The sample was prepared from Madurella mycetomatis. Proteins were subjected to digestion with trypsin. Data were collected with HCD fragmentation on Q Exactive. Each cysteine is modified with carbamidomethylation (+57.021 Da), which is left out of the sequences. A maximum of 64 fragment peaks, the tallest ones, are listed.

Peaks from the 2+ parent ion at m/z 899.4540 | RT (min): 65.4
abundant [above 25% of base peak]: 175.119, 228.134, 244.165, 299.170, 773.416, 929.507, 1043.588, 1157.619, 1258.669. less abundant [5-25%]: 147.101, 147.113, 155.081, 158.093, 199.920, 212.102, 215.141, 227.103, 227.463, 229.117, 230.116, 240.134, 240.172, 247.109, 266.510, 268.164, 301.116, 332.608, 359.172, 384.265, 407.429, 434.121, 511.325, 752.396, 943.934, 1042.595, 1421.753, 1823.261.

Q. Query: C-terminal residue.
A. R, arginine.

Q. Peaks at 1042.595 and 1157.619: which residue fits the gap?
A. Taking the difference yields 115.024, in agreement with aspartate (D), residue mass 115.027.

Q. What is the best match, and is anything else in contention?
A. AGTFYTDLGVPLTATDR 99%

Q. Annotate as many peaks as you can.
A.
y(1)-NH3 158.093
y(1) 175.119
b(3)-H2O 212.102
internal-LT 215.141
internal-DL 229.117
b(3) 230.116
b(4)-H2O 359.172
y(7) 773.416
y(9) 929.507
y(10) 1042.595
y(11) 1157.619
y(12) 1258.669

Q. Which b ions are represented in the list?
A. b3.